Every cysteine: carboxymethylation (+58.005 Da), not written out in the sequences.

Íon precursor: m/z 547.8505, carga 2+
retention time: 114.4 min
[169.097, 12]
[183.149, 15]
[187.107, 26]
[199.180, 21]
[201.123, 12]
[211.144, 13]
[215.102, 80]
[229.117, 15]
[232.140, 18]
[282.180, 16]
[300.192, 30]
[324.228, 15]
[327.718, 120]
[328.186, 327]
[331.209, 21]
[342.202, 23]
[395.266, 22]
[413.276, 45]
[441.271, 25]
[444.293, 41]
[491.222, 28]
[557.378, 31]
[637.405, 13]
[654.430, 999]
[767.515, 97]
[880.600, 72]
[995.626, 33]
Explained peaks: y6 = 654.430 | b3 = 328.186 | y6(2+) = 327.718 | y7 = 767.515 | b2 = 215.102 | y8 = 880.600 | a4 = 413.276 | y4 = 444.293 | y9 = 995.626 | y5 = 557.378 | a3 = 300.192 | a2 = 187.107 | b4 = 441.271 | internal-DLL = 342.202 | y3 = 331.209 | y2 = 232.140 | internal-LLP = 324.228 | internal-DL = 229.117 | internal-LP-CO = 183.149 | y6-NH3 = 637.405 | internal-LP = 211.144 | internal-DL-CO = 201.123
Match: VDLLPLLVGR (confidence 99%)
Modifications: none
Monoisotopic mass: 1093.6859 Da
Precursor error: +0.5 ppm
Bond coverage: 8 of 9
Precursor neutral mass: 1093.686 Da
Order not fixed by the main ion series: G9-R10

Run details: Organism of origin: Sus scrofa. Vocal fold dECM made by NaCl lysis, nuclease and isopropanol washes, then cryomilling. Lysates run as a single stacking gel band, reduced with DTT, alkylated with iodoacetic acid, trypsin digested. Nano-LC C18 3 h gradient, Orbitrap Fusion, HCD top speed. Conditions of this sample: material: vocal fold; treatment: native (not decellularized). Enzyme used for proteolysis: trypsin. Acquired on Orbitrap Fusion.